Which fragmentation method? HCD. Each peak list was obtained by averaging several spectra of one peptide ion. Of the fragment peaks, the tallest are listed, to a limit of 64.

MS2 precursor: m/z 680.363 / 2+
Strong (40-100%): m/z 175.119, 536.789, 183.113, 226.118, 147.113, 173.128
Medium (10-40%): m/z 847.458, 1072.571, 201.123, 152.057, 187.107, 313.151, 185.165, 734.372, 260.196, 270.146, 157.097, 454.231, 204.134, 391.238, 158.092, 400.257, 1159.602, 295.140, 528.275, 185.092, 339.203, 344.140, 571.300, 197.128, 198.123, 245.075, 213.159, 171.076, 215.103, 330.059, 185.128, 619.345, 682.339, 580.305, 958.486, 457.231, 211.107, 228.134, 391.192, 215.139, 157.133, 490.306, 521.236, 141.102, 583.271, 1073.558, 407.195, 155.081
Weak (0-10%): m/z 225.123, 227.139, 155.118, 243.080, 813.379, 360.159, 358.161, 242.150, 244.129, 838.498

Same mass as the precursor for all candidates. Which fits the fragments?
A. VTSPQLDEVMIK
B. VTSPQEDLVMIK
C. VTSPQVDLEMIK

A, i.e. VTSPQLDEVMIK.

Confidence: very strong
Fragment matches:
| m/z | ion |
|---|---|
| 147.11 | y1 |
| 260.20 | y2 |
| 391.24 | y3 |
| 490.31 | y4 |
| 619.35 | y5 |
| 734.37 | y6 |
| 847.46 | y7 |
| 1072.57 | y9 |
| 536.79 | y9++ |
| 1159.60 | y10 |
| 580.31 | y10++ |
| 201.12 | b2 |
| 958.49 | y8-NH3 |
| 528.28 | y9-NH3++ |
| 571.30 | y10-H2O++ |
| 183.11 | b2-H2O |
| 270.15 | b3-H2O |
| 173.13 | a2 |
| 157.10 | internal-SP-CO |
| 185.09 | internal-SP |
| 198.12 | internal-PQ-CO |
| 226.12 | internal-PQ |
| 242.15 | internal-QL |
| 245.08 | internal-DE |
| 295.14 | internal-SPQ-H2O |
| 313.15 | internal-SPQ |
| 339.20 | internal-PQL |
| 344.14 | internal-DEV |
| 358.16 | internal-LDE |
| 360.16 | internal-EVM |
| 454.23 | internal-PQLD |
| 457.23 | internal-LDEV |
| 583.27 | internal-PQLDE |
| 682.34 | internal-PQLDEV |
| 1073.56 | y9 13C |